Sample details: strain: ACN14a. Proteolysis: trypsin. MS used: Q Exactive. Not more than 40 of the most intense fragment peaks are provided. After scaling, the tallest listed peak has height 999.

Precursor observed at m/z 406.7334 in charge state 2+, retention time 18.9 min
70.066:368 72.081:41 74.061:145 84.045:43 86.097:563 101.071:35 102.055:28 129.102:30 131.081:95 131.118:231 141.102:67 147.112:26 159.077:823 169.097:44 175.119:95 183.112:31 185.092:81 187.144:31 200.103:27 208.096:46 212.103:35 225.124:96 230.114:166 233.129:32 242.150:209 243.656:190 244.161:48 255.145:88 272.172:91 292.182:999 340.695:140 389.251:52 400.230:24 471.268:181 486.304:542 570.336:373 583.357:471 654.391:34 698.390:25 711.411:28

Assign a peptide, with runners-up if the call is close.
TGAPPLTR (confident)

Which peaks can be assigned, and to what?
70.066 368 P immonium
72.081 41 none
74.061 145 a1
84.045 43 none
86.097 563 L/I immonium
101.071 35 none
102.055 28 none
129.102 30 none
131.081 95 a2
131.118 231 none
141.102 67 internal AP-28
147.112 26 none
159.077 823 b2
169.097 44 internal AP
175.119 95 y1
183.112 31 none
185.092 81 none
187.144 31 none
200.103 27 none
208.096 46 none
212.103 35 b3-18
225.124 96 none
230.114 166 b3
233.129 32 none
242.150 209 none
243.656 190 y4^2
244.161 48 none
255.145 88 none
272.172 91 none
292.182 999 y5^2
340.695 140 none
389.251 52 y3
400.230 24 none
471.268 181 none
486.304 542 y4
570.336 373 none
583.357 471 y5
654.391 34 y6
698.390 25 none
711.411 28 y7
Probably co-isolated: LQVAQPR (2+, m/z 406.24): b2 242.150, y2 272.172, y3 400.230, y4 471.268, y5 570.336, y6 698.390